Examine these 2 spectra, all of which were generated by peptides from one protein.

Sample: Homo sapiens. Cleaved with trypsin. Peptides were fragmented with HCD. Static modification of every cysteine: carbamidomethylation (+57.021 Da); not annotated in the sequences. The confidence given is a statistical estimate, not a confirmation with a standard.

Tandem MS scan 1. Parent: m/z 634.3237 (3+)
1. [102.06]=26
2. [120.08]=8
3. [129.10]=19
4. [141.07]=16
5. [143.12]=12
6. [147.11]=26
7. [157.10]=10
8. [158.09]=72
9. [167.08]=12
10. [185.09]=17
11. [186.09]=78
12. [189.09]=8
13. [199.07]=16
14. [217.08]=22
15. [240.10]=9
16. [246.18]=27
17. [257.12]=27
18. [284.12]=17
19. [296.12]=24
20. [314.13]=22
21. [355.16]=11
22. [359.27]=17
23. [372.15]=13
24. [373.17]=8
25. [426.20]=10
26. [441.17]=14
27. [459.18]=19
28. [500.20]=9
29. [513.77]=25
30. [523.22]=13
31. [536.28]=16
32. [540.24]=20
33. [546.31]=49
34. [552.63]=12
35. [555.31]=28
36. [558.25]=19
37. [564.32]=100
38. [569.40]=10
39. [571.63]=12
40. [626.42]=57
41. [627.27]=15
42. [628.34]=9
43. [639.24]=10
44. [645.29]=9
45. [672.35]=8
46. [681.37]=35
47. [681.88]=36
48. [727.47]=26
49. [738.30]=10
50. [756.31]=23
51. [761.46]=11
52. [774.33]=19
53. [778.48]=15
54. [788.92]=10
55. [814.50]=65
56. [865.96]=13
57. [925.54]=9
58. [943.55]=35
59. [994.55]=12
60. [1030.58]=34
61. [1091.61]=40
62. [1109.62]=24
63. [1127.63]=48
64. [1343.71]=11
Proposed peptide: NAADSVSEPSESTGPIIVK [0.99]
Peak assignments:
* 147.11 = y1
* 246.18 = y2
* 359.27 = y3
* 569.40 = y5
* 626.42 = y6
* 727.47 = y7
* 814.50 = y8
* 943.55 = y9
* 1030.58 = y10
* 1127.63 = y11
* 564.32 = y11 2+
* 1343.71 = y13
* 186.09 = b2
* 257.12 = b3
* 372.15 = b4
* 459.18 = b5
* 558.25 = b6
* 645.29 = b7
* 774.33 = b8
* 129.10 = y1-H2O
* 925.54 = y9-H2O
* 1109.62 = y11-H2O
* 555.31 = y11-H2O 2+
* 240.10 = b3-NH3
* 441.17 = b5-H2O
* 540.24 = b6-H2O
* 627.27 = b7-H2O
* 756.31 = b8-H2O
* 158.09 = a2
* 157.10 = internal PS-CO
* 167.08 = internal PS-H2O
* 185.09 = internal PS
* 189.09 = internal ST
* 199.07 = internal SE-H2O
* 217.08 = internal SE
* 296.12 = internal SEP-H2O
* 314.13 = internal SEP
* 102.06 = imm. E

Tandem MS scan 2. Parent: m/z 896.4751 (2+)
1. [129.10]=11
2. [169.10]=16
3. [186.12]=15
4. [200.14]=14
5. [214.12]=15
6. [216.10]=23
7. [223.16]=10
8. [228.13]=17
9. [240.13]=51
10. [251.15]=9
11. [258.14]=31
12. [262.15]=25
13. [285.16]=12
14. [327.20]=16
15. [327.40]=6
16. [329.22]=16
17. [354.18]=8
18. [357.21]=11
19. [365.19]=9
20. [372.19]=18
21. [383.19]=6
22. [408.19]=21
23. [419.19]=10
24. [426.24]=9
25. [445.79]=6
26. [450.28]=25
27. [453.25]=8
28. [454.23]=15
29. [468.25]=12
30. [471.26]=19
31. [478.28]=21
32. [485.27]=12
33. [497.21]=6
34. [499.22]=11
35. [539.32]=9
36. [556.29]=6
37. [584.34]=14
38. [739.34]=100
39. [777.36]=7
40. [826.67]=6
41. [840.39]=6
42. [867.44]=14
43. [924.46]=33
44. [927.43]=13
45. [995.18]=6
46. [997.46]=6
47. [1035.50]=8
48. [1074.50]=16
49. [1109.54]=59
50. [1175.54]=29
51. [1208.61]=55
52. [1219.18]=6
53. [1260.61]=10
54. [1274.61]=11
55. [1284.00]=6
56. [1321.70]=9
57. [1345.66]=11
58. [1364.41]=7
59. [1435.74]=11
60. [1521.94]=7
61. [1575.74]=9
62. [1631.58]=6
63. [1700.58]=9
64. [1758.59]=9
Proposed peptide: VSAVNIVGQGKPSFCTK [0.99]
Peak assignments:
* 408.19 = y3
* 739.34 = y6
* 867.44 = y7
* 924.46 = y8
* 1109.54 = y10
* 1208.61 = y11
* 1321.70 = y12
* 1435.74 = y13
* 258.14 = b3
* 357.21 = b4
* 471.26 = b5
* 584.34 = b6
* 129.10 = y1-H2O
* 1035.50 = y9-NH3
* 169.10 = b2-H2O
* 240.13 = b3-H2O
* 453.25 = b5-H2O
* 454.23 = b5-NH3
* 329.22 = a4
* 186.12 = internal GK
* 200.14 = internal NI-CO
* 214.12 = internal VN
* 228.13 = internal NI
* 285.16 = internal AVN
* 327.20 = internal VNI
* 372.19 = internal SAVN

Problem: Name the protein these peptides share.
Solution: Titin (TTN, Q8WZ42).